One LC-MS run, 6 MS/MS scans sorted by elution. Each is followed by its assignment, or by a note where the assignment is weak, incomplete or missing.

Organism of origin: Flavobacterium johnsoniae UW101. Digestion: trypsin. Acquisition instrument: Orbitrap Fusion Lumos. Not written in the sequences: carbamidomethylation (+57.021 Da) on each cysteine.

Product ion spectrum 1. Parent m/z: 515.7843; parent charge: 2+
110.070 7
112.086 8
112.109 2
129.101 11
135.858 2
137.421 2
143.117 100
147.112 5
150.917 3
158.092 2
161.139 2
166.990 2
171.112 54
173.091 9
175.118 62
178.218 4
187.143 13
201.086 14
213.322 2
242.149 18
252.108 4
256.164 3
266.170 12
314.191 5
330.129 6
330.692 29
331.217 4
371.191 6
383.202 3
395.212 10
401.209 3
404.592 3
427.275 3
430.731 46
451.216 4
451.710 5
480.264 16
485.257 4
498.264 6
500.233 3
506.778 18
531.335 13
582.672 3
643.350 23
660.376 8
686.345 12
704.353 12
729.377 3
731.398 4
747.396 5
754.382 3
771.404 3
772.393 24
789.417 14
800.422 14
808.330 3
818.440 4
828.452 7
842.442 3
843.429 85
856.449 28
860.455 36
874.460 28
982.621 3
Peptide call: AVAEESLRR [99%]
Monoisotopic mass: 1029.5567 Da
Error: -2.6 ppm
Source protein: Aldo/keto reductase (Fjoh_0168, A5FNK4)
Residues: 102-110
Species: Flavobacterium johnsoniae
Precursor neutral mass: 1029.554 Da
Fragment assignments: {"143.12": "a2", "843.43": "y7-NH3", "175.12": "y1", "171.11": "b2", "430.73": "y7++", "860.46": "y7", "330.69": "y5++", "856.45": "b8", "772.39": "y6-NH3", "643.35": "y5-NH3", "506.78": "parent-H2O++", "242.15": "b3", "480.26": "y8++", "201.09": "int AE", "789.42": "y6", "531.34": "y4", "266.17": "y4++", "395.21": "y6++", "173.09": "int AE-CO", "660.38": "y5", "112.09": "immonium R-NH3", "828.45": "a8", "330.13": "int AEE", "371.19": "b4", "314.19": "y2-NH3", "331.22": "y2", "771.40": "y6-H2O", "842.44": "y7-H2O", "427.28": "y3-NH3", "500.23": "b5", "158.09": "y1-NH3"}

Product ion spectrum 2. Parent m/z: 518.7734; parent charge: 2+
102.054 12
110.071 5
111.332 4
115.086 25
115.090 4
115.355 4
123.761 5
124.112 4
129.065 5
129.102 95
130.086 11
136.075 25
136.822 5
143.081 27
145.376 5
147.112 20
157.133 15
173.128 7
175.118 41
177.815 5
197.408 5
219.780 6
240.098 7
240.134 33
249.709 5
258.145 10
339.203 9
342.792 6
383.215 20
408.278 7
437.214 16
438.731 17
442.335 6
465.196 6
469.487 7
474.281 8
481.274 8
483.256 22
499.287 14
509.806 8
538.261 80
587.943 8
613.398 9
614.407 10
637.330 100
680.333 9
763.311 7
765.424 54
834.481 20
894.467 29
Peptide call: AAEKVTFDR [99%]
Monoisotopic mass: 1035.5349 Da
Error: -2.6 ppm
Source protein: ATP-dependent zinc metalloprotease FtsH (ftsH, A5FGN4)
Residues: 514-522
Species: Flavobacterium johnsoniae
Precursor neutral mass: 1035.532 Da
Fragment assignments: {"637.33": "y5", "538.26": "y4", "765.42": "y6", "175.12": "y1", "240.13": "int EK-H2O", "894.47": "y7", "143.08": "b2", "115.09": "a2", "483.26": "y8++", "383.22": "y6++", "438.73": "y7-H2O++", "437.21": "y3", "499.29": "b5", "102.05": "immonium E", "258.15": "int EK", "481.27": "b5-H2O"}

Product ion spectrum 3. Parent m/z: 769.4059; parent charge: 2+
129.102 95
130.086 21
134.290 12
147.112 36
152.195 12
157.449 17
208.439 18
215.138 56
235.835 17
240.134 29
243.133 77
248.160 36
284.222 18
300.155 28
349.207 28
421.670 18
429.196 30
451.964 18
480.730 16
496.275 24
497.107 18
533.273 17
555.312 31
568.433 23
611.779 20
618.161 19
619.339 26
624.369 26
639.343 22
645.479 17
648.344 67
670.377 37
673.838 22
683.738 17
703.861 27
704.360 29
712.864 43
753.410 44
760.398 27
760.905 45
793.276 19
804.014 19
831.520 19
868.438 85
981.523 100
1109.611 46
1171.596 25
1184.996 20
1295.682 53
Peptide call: IEGEKIDEKFTTK [99%]
Monoisotopic mass: 1536.8035 Da
Error: -4.1 ppm
Source protein: Peptidoglycan glycosyltransferase (Fjoh_1455, A5FJX5)
Residues: 471-483
Species: Flavobacterium johnsoniae
Precursor neutral mass: 1536.797 Da
Fragment assignments: {"981.52": "y8", "129.10": "y1-H2O", "868.44": "y7", "243.13": "b2", "648.34": "y11++", "215.14": "a2", "1295.68": "y11", "1109.61": "y9", "760.91": "parent-H2O++ isotope", "753.41": "y6", "712.86": "y12++", "670.38": "b6", "248.16": "y2", "147.11": "y1", "555.31": "y9++", "429.20": "b4", "704.36": "y12-H2O++ isotope", "349.21": "y3", "300.16": "b3", "703.86": "y12-H2O++", "760.40": "parent-H2O++", "624.37": "y5", "1171.60": "b10-H2O", "496.28": "y4", "639.34": "y11-H2O++", "130.09": "y1-NH3"}

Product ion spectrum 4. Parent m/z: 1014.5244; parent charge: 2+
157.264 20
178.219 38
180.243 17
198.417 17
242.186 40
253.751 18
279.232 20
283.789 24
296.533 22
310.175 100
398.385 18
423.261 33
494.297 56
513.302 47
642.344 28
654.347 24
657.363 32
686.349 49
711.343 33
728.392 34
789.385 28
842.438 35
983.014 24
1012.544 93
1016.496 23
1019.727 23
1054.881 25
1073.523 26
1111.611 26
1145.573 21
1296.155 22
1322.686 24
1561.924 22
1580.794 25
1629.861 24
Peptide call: AALKEEM(+15.99)QVGINAYALYK [99%]
Monoisotopic mass: 2027.0398 Da
Error: -2.7 ppm
Source protein: 4Fe-4S ferredoxin, iron-sulfur binding domain protein (Fjoh_1635, A5FJF2)
Residues: 654-671
Species: Flavobacterium johnsoniae
Precursor neutral mass: 2027.034 Da
Fragment assignments: {"310.18": "y2", "1012.54": "y9", "494.30": "y4", "686.35": "b13++", "513.30": "b5", "242.19": "int LK", "842.44": "y7", "728.39": "y6", "423.26": "y3", "657.36": "y5", "789.39": "b7", "642.34": "b6", "1111.61": "y10", "1073.52": "b10", "1580.79": "y14-CH4SO", "1016.50": "b9"}

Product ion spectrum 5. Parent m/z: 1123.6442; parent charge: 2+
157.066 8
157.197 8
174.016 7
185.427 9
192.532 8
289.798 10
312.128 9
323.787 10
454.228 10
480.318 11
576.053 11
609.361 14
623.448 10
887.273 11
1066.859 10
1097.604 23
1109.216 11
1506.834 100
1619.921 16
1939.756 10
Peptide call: ESLLLAIPAIQPVQNENLKR [60%]
Precursor neutral mass: 2245.274 Da
Fragment assignments: {"1506.83": "y13", "1097.60": "y9", "1619.92": "y14", "609.36": "b6-H2O"}

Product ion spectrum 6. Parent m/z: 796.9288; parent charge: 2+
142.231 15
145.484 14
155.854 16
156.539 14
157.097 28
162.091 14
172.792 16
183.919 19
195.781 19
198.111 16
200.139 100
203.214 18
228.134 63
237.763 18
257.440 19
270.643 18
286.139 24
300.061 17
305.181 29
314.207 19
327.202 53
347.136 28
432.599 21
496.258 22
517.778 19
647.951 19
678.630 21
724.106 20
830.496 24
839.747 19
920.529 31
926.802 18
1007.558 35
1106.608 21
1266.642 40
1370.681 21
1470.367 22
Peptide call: NLVMQSPIAMTIFK [90%]
Monoisotopic mass: 1591.8466 Da
Error: -2.2 ppm
Source protein: histidine kinase (Fjoh_3360, A5FEJ6)
Residues: 436-449
Species: Flavobacterium johnsoniae
Precursor neutral mass: 1591.843 Da
Fragment assignments: {"200.14": "a2", "228.13": "b2", "327.20": "b3", "1007.56": "y9", "920.53": "y8", "347.14": "int MQS"}